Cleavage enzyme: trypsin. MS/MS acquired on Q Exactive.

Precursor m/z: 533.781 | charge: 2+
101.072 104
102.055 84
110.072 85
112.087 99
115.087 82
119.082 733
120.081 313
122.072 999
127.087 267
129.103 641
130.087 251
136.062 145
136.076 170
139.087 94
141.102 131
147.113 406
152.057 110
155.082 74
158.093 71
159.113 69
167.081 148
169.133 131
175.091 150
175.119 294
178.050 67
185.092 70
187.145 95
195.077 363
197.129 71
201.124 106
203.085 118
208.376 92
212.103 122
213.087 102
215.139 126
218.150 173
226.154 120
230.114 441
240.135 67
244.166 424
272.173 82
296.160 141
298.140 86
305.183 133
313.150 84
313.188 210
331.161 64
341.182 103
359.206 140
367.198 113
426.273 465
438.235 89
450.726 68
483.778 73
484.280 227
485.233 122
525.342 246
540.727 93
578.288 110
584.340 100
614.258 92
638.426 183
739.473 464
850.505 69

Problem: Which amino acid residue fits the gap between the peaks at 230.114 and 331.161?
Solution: The gap comes to 101.047. The residue that fits is threonine (T), residue mass 101.048.

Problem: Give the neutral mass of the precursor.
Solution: Computed: 1065.547 Da. Method: (m/z − 1.00728) × 2.

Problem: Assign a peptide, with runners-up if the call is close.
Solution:
  TQTLVIS[Phospho]PK, 0.99

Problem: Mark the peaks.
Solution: y1 = 147.11 | y2 = 244.17 | b2 = 230.11 | b3 = 331.16 | y1-H2O = 129.10 | y1-NH3 = 130.09 | y2-H2O = 226.15 | y3-H3PO4 = 313.19 | y4-H3PO4 = 426.27 | y5-H3PO4 = 525.34 | y6-H3PO4 = 638.43 | y7-H3PO4 = 739.47 | b2-H2O = 212.10 | b2-NH3 = 213.09 | b3-H2O = 313.15 | imm. Q = 101.07

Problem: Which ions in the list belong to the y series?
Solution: y1 and y2.

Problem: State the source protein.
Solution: Protein stu-1 (stu-1, Q7S9L2), residues 679 to 687.

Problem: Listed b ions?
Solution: b2 and b3.

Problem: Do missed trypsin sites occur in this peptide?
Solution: Count: 0.